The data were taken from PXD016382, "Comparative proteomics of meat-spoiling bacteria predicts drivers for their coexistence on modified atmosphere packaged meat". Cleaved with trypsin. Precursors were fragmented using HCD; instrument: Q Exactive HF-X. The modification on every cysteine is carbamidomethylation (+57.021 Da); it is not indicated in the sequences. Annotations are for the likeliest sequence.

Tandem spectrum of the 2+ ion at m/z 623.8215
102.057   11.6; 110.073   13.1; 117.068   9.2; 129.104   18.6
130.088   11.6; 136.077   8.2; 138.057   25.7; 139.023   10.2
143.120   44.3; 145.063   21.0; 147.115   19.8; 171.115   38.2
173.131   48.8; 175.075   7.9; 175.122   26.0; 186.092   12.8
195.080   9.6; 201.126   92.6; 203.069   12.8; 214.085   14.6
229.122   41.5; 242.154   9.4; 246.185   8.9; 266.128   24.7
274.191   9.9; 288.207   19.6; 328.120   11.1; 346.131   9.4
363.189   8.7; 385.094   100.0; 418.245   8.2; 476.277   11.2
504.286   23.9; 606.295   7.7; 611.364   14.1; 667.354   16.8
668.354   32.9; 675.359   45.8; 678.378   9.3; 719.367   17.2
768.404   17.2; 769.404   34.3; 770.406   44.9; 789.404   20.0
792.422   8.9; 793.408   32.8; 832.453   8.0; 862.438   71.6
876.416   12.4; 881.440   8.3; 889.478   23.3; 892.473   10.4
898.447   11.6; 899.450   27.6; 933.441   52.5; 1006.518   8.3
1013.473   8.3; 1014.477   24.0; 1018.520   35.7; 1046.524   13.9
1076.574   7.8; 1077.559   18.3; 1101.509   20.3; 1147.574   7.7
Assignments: 147.12 y1, 246.19 y2, 476.28 y4, 719.37 y6, 832.45 y7, 889.48 y8, 1018.52 y9, 1147.57 y10, 229.12 b2, 129.10 y1-H2O, 130.09 y1-NH3, 201.13 a2, 102.06 immonium E
Best hit: VEEGLNETEVK - 0.99
Modified residues: none
Formula: C52H87N13O22
Precursor mass error: +15.7 ppm
Observed mass: 1245.628 Da
Looks chimeric with: AVANVNTTISEK/2 at m/z 623.85, with 171.12 b2, 242.15 b3, 678.38 y6, 792.42 y7, 1076.57 y10